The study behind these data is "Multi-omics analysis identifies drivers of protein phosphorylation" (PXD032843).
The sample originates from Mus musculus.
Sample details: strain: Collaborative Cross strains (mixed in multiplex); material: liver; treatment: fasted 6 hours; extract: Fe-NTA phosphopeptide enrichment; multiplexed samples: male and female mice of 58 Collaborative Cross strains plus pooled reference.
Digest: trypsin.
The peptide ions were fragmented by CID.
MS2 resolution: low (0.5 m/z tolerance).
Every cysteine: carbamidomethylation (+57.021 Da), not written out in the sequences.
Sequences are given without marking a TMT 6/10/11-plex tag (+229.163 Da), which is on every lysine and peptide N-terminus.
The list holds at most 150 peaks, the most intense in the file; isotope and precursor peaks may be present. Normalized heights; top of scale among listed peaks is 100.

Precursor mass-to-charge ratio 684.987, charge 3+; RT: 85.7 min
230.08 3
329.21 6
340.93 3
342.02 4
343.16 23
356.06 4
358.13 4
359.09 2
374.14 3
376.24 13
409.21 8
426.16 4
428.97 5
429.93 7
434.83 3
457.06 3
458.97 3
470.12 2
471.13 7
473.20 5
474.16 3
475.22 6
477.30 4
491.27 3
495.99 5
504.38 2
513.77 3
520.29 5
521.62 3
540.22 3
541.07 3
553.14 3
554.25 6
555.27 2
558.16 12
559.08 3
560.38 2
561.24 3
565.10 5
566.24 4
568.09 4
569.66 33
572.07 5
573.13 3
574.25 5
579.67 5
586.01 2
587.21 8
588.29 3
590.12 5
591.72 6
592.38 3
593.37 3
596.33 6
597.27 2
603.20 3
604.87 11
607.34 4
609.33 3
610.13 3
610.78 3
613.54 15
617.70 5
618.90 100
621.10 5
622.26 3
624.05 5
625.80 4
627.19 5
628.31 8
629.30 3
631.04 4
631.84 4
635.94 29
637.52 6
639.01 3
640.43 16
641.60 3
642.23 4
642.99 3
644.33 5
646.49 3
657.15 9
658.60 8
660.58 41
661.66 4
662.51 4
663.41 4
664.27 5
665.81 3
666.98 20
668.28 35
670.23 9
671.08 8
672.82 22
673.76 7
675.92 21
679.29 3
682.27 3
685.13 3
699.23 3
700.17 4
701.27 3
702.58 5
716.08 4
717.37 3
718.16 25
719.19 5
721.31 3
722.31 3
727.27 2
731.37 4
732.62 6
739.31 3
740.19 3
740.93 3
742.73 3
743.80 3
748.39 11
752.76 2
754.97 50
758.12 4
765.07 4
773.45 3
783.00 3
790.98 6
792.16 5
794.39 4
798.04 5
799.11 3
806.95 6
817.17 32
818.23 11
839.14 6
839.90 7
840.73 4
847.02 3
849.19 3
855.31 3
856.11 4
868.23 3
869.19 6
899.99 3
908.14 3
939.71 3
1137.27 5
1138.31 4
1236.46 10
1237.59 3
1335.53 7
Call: VPS[Phospho]WEDNVVCSQPAR, 0.90
Chemical formula: C82[13C]4H135N23[15N]O30PS | Calculated monoisotopic mass: 2051.9339 Da | Explained intensity: 31% | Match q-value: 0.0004 | Species: Mus musculus | Measured neutral mass: 2051.939 Da
Marked peaks: {"329.21": "b1", "343.16": "y3", "426.16": "b2", "471.13": "y4", "558.16": "y5", "559.08": "y5 13C", "569.66": "b7(2+) or b8-98(2+)", "618.90": "b8(2+)", "668.28": "b9(2+)", "718.16": "y6", "719.19": "y6 13C", "748.39": "b10(2+)", "817.17": "y7", "818.23": "y7 13C", "1236.46": "b8", "1335.53": "b9"}